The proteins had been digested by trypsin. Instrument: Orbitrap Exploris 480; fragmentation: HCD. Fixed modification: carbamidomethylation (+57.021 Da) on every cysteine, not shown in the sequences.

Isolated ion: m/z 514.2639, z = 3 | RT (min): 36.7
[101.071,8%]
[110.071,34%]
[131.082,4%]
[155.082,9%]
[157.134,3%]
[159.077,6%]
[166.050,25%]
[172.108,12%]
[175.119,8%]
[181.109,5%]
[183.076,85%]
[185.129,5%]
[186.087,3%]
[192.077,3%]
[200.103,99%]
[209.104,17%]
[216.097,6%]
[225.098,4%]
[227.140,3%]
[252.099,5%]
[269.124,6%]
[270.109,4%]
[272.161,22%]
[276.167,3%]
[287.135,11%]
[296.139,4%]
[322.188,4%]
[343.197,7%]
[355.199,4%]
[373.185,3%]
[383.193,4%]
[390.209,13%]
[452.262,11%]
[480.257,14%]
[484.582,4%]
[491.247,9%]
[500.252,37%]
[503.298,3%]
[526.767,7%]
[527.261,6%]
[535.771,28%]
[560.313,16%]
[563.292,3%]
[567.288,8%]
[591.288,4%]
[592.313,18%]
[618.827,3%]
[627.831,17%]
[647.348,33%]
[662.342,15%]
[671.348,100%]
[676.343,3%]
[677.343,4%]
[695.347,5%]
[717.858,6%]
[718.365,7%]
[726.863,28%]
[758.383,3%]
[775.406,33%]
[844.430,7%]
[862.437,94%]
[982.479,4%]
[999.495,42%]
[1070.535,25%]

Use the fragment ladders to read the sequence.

Precursor record: m/z 514.2639 | charge 3+ | neutral mass 1539.770 Da.

In the y series, reading runs from the C-terminus and begins at water plus a proton (19.018):
y1 175.119: +156.101 = R
y2 276.167: +101.048 = T
y3 390.209: +114.042 = N
y4 503.298: +113.089 = L/I
y5 560.313: +57.015 = G
y6 647.348: +87.035 = S
y7 775.406: +128.058 = Q
y8 862.437: +87.031 = S
y9 999.495: +137.058 = H
y10 1070.535: +71.040 = A
Final y -> MH+: 470.24 = a gap that this step does not resolve

b series, N-terminal end first, starting from the mass of a proton (1.007):
b2 200.103: +199.096 = maybe A + Q; order not shown
b3 287.135: +87.032 = S

b 287.135 plus y 1070.535 differs from the neutral mass plus two protons by 184.11 = maybe A + L/I; order not shown

Reading, N- to C-terminus: [gap 199.096]S[gap 184.11]AHSQSGLNTR (unresolved stretches are given as masses). I and L are not distinguished.

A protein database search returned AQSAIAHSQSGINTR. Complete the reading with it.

The gap of 199.096 is AQ, calculated 199.096.
The gap of 184.11 is AI, calculated 184.121.
The whole peptide comes to 1539.775 Da, against 1539.770 measured.

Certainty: 0.99
Annotation: [(175.12, "y_1+ +R"), (276.17, "y_2+ +T"), (390.21, "y_3+ +N"), (503.30, "y_4+ +I"), (560.31, "y_5+ +G"), (647.35, "y_6+ +S"), (775.41, "y_7+ +Q"), (862.44, "y_8+ +S"), (999.50, "y_9+ +H"), (500.25, "y_9++"), (1070.54, "y_10+ +A"), (535.77, "y_10++"), (592.31, "y_11++ +I"), (627.83, "y_12++ +A"), (671.35, "y_13++ +S"), (200.10, "b_2+ +AQ"), (287.14, "b_3+ +S"), (373.19, "y_3-NH3+"), (758.38, "y_7-NH3+"), (844.43, "y_8-H2O+"), (982.48, "y_9-NH3+"), (526.77, "y_10-H2O++"), (527.26, "y_10-NH3++"), (618.83, "y_12-H2O++"), (662.34, "y_13-H2O++"), (726.86, "y_14-NH3++"), (183.08, "b_2-NH3+"), (269.12, "b_3-H2O+"), (270.11, "b_3-NH3+"), (567.29, "b_12-H2O++"), (172.11, "a_2+"), (131.08, "SA-CO internal"), (157.13, "AI-CO internal"), (159.08, "SA internal"), (181.11, "AH-CO internal"), (185.13, "AI internal"), (209.10, "AH internal"), (216.10, "QS internal"), (225.10, "HS internal"), (272.16, "SAI internal"), (322.19, "IAH internal"), (343.20, "SAIA internal"), (101.07, "immonium Q"), (110.07, "immonium H")]